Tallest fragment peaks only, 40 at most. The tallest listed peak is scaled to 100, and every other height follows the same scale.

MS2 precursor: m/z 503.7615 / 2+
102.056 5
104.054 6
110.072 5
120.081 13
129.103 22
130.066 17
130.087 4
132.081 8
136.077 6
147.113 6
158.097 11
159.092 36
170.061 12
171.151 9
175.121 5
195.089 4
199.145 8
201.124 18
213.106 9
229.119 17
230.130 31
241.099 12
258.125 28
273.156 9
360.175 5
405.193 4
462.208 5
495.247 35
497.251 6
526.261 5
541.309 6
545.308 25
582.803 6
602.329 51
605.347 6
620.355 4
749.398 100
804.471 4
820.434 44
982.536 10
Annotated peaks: y1 = 175.121 | y5 = 545.308 | y5++ = 273.156 | y6 = 602.329 | y7 = 749.398 | y8 = 820.434 | b2 = 258.125 | b3 = 405.193 | b4 = 462.208 | a2 = 230.130 | p-NH3++ = 495.247 | immonium F = 120.081 | immonium W = 159.092
Best candidate: WAFGPATTR
Chance of being right: 99%
Modified residues: none | Formula: C47H67N13O12 | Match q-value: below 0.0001 | Observed mass: 1005.508 Da | Order not shown by the fragments: P5-T8

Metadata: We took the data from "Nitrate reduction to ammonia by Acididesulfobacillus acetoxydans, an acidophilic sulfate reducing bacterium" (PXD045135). The material is from Acididesulfobacillus acetoxydans. Recorded for this sample: strain: DSM 29876; material: cells; medium: anoxic basal medium with glycerol and yeast extract; time: mid-exponential phase; treatment: sulfate as electron acceptor (20 mM sulfate). The proteins had been digested by trypsin. Fragmentation by HCD; spectra measured on Orbitrap Exploris 480.